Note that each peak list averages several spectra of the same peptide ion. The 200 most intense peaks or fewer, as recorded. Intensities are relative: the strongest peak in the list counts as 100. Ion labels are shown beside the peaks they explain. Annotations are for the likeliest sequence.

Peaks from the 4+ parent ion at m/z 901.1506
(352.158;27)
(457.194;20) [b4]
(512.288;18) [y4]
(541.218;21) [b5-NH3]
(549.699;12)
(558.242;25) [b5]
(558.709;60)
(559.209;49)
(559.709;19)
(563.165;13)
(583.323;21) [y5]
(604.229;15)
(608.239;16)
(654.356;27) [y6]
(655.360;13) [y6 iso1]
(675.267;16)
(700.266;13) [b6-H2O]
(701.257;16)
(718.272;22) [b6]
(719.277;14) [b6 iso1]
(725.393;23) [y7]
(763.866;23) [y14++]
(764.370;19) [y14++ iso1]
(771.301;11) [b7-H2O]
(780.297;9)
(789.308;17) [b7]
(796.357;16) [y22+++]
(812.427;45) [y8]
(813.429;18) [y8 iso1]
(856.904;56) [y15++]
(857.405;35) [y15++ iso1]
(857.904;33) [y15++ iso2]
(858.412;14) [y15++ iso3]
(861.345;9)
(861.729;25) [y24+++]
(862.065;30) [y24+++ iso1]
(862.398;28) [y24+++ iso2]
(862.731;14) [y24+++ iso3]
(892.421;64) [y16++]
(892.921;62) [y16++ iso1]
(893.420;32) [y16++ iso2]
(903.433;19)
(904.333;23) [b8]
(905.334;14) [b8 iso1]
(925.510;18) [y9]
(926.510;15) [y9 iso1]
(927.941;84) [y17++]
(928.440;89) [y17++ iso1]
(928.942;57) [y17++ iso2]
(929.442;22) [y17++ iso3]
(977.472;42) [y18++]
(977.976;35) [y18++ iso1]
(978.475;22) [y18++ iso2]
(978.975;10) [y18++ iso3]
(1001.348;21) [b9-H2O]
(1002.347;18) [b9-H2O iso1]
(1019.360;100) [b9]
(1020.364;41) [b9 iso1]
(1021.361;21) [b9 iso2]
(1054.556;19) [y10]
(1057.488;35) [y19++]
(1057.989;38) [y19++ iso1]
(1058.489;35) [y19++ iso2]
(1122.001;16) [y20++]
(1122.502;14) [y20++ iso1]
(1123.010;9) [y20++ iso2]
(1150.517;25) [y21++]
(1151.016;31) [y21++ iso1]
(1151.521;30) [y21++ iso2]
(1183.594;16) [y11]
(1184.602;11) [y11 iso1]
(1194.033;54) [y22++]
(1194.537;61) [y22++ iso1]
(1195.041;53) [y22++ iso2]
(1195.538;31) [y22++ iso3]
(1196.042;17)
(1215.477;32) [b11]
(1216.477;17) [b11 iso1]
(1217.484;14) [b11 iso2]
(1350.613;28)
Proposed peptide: QAQETC[Carbamidomethyl]ADDPVSGEC[Carbamidomethyl]VAAWDEVEELSAAASHLR
Confidence: confident
Chemical formula: C148H229N43O58S2
Intensity explained: 86%
Backbone bonds with an ion: 23 of 32

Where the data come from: The sample analysed here came from Zea mays. Spectra were acquired by CID fragmentation.